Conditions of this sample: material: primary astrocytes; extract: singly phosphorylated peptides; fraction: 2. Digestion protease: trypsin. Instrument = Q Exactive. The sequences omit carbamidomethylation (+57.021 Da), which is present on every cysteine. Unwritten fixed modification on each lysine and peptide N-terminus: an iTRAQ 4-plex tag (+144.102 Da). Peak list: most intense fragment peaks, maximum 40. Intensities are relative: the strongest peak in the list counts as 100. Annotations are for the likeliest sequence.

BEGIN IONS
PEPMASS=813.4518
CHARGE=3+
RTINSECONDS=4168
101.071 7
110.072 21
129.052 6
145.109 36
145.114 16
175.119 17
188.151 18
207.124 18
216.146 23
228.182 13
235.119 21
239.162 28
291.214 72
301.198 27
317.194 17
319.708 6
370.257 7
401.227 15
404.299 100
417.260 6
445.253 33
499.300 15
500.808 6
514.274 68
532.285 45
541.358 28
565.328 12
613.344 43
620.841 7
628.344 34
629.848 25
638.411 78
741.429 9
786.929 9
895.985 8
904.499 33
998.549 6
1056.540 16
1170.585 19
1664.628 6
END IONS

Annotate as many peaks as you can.
291.214 (y1); 404.299 (y2); 541.358 (y3); 638.411 (y4); 319.708 (y4²⁺); 904.499 (y13²⁺); 216.146 (b1); 317.194 (b2); 445.253 (b3); 532.285 (b4); 500.808 (b7²⁺); 565.328 (b8²⁺); 629.848 (b9²⁺); 786.929 (b12²⁺); 895.985 (y13-NH3²⁺); 514.274 (b4-H2O); 613.344 (b5-H2O); 620.841 (b9-H2O²⁺); 188.151 (a1); 417.260 (a3); 207.124 (int(PH-CO)); 235.119 (int(PH)); 370.257 (int(PK)); 499.300 (int(PKE)); 628.344 (int(PKEE)); 741.429 (int(PKEEI)); 101.071 (Q immonium); 110.072 (H immonium); 145.109 (tag ion)

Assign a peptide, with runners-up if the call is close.
1. ATQSVPKEEISNNNPHLK	99%

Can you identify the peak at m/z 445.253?
Peak m/z 445.253 -> b3: the first 3 residues (ATQ), charge 1+.

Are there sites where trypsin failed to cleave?
1 left uncut: after K7.